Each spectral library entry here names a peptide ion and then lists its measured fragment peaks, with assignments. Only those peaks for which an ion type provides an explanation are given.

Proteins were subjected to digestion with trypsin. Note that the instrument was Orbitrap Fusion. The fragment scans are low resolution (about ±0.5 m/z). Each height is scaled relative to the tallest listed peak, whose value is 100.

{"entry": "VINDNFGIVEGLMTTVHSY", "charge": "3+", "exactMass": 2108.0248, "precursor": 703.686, "mz": [269.1, 406.2, 487.0, 505.2, 579.9, 606.3, 607.3, 618.9, 636.6, 685.4, 686.3, 689.4, 752.7, 794.1, 838.4, 839.4, 843.6, 873.4, 874.4, 921.2, 949.1, 964.8, 972.6, 1008.5, 1158.6, 1159.6, 1271.7], "intensity": [12, 22, 14, 34, 27, 51, 18, 17, 52, 17, 20, 9, 34, 53, 48, 18, 39, 20, 10, 100, 29, 30, 11, 10, 21, 18, 10], "ion": ["y2", "y3", "b9++", "y4", "b11++", "y5", "y5 isotope", "y11++", "b12++", "b6-H2O", "b6-NH3", "y6-H2O", "b14++", "b15-H2O++", "y7", "y7 isotope", "b16-H2O++", "b8", "b8 isotope", "b17++", "y17++", "b18++", "b9", "y9", "b11", "b11 isotope", "b12"]}
Certainty: very high